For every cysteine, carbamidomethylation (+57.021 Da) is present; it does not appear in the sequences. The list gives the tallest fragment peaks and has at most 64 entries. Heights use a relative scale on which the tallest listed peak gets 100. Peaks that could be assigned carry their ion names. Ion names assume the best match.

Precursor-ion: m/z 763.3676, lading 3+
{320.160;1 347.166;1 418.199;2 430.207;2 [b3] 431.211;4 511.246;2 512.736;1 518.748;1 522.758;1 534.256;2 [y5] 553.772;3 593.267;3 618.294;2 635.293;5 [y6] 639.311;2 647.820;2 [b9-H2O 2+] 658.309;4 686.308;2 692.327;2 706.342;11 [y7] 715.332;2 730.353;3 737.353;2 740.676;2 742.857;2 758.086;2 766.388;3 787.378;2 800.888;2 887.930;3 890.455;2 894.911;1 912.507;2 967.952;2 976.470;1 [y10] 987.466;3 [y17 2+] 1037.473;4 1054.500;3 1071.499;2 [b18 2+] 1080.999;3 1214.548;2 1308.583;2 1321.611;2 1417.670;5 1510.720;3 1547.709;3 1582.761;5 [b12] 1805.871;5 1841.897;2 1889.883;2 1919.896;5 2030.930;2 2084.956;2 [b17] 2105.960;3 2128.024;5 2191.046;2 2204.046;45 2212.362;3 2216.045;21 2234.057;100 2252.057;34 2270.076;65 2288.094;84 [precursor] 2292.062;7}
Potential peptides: {"KWDPYK(hex)QGFGNVATNTDGK": "very weak", "K(hex)WDPYKQGFGNVATNTDGK": "very weak"}
The site of the modification is ambiguous.

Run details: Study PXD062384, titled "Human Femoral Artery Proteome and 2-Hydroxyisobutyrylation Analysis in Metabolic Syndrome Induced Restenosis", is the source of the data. Organism: Homo sapiens. Cleavage enzyme: trypsin. Instrument | timsTOF Pro. Fragment peaks have been charge-reduced to 1+ wherever their charge could be determined.